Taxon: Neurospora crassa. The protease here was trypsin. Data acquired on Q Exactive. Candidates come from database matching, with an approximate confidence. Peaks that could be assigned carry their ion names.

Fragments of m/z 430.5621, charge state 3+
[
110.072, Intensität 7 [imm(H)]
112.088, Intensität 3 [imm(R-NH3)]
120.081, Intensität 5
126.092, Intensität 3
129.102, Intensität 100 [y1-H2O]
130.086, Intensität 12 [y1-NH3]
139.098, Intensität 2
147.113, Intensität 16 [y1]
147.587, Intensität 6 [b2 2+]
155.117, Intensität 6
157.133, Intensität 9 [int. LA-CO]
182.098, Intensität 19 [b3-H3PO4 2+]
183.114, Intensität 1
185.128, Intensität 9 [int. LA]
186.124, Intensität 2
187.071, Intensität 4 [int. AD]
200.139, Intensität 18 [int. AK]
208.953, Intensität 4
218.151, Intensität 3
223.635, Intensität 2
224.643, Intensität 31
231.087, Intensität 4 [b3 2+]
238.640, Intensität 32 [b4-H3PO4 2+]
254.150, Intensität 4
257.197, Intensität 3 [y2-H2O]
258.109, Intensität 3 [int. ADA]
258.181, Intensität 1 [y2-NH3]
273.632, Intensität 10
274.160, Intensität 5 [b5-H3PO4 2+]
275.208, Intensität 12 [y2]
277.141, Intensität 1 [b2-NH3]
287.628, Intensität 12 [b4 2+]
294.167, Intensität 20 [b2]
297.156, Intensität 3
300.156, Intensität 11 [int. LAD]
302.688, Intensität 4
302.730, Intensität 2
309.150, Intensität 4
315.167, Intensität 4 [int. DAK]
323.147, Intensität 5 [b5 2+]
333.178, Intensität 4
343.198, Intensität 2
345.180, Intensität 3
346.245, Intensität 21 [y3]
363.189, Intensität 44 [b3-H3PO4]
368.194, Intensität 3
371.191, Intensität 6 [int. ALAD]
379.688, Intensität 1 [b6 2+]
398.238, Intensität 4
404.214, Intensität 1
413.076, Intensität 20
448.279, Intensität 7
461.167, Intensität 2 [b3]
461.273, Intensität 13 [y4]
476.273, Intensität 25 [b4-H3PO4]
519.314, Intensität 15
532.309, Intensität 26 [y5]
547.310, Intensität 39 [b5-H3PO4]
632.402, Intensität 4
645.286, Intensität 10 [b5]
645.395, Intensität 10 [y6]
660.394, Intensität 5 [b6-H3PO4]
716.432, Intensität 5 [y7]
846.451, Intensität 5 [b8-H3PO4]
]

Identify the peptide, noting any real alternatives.
RHS[Phospho]LALADAKK - secure

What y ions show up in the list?
y1, y2, y3, y4, y5, y6 and y7.

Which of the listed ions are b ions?
b2, b3, b4, b5 and b6.

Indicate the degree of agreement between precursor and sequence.
Calculated m/z: 430.5624; error: -0.6 ppm.

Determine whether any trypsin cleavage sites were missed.
Cleavage was missed after R1 and K10, for a total of 2.